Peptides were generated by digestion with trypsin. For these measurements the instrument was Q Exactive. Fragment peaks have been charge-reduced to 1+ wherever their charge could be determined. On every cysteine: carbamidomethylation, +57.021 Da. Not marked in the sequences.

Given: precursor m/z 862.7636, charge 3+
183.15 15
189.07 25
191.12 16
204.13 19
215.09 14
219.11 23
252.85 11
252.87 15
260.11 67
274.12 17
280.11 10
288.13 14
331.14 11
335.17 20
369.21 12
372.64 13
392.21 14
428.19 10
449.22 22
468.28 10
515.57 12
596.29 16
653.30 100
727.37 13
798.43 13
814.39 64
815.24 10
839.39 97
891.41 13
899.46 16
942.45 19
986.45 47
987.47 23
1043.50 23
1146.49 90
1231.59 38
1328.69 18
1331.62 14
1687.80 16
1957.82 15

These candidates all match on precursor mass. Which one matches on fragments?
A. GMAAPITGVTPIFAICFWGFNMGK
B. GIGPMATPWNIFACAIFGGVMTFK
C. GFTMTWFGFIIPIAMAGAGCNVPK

A. Number of matched b and y ions: 15 for A, 0 for B and 0 for C.

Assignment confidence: firm, 99%
Peak labels:
b2: 189.07
internal FA-CO: 191.12
y2: 204.13
internal FA: 219.11
b3: 260.11
b4: 331.14
y3: 335.17
internal PITG: 369.21
b5: 428.19
y4: 449.22
internal PITGV: 468.28
y5: 596.29
y6: 653.30
b9: 798.43
y7: 839.39
b10: 899.46
y8: 986.45
y9: 1146.49
y14: 1687.80